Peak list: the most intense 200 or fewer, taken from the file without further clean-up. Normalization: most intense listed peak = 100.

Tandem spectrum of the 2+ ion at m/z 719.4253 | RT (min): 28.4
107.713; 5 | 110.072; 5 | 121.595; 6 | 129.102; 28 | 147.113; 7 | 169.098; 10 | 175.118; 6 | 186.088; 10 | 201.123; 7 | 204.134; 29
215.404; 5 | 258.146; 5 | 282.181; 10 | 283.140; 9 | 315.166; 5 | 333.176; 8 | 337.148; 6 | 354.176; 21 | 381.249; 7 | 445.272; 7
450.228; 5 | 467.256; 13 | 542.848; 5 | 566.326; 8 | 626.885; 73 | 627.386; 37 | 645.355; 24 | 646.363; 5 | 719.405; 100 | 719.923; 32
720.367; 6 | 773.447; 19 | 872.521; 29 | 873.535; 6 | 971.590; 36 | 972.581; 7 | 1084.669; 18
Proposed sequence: ANPALVVKGGVVEGK (prob. 99%)
Monoisotopic mass: 1436.8351 Da
Precursor error: +0.6 ppm
Share of listed intensity explained: 69%
Bond coverage: 10 of 14
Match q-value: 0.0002
Protein: Large ribosomal subunit protein uL10 (rplJ, Q0RRT3)
Position in protein: 99-113
Organism: Frankia alni
Assigned peaks:
* 626.885 = y13^2+
* 627.386 = y13^2+ isotope
* 971.590 = y10
* 872.521 = y9
* 204.134 = y2
* 129.102 = y1-H2O
* 645.355 = y7
* 354.176 = b4
* 773.447 = y8
* 1084.669 = y11
* 467.256 = b5
* 282.181 = internal PAL
* 186.088 = b2
* 169.098 = internal PA
* 283.140 = b3
* 566.326 = b6
* 333.176 = y3
* 445.272 = b10-H2O^2+
* 381.249 = internal PALV
* 147.113 = y1
* 337.148 = b4-NH3
* 646.363 = y7 isotope
* 315.166 = y3-H2O
* 450.228 = b5-NH3

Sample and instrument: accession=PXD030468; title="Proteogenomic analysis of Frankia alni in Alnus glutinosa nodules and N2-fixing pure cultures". Sample from Frankia alni. Sample conditions: strain: ACN14a. The enzyme used for digestion was trypsin. MS/MS acquired on Q Exactive HF.